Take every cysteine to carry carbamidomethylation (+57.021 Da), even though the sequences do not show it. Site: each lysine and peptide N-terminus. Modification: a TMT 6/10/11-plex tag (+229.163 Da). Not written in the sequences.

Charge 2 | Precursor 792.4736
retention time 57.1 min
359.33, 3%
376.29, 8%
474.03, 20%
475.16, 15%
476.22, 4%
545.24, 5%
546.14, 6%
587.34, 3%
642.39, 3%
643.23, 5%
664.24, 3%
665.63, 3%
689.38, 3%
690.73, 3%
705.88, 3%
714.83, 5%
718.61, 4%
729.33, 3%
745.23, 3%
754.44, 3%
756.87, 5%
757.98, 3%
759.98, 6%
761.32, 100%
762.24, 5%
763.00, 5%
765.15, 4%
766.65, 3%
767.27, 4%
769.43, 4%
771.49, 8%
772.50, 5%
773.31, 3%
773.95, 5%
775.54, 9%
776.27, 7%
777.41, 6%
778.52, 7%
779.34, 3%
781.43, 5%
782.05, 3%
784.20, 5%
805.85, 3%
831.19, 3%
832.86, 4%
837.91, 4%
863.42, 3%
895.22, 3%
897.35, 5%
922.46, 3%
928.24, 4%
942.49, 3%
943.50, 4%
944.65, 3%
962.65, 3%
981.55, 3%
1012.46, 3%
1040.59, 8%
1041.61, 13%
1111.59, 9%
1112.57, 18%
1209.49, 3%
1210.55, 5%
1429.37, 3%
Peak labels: y1 at 376.29, b2 at 474.03, b3 at 545.24, b4 at 642.39, y5-NH3 at 771.49, b7 at 897.35, y7 at 942.49
Proposed sequence: EDAPPGTLVVK
Match confidence: 90%
Modifications: only the fixed ones
Precursor error: -0.6 ppm
Explained intensity: 12%
Backbone bonds with an ion: 5 of 10
Protein: Protocadherin alpha C2 (Pcdhac2, Q91Y09)

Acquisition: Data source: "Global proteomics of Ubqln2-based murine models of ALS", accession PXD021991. The study covers Homo sapiens and Mus musculus. Conditions of this sample: material: hippocampus; tmt channels: Ubqln2 knockout and wild type littermates mixed; method: TMT10-plex SPS-MS3, Orbitrap Fusion; fraction: 1. The digesting enzyme was trypsin. Peptides were fragmented with CID. Fragment masses are of low resolution, good to about 0.5 m/z.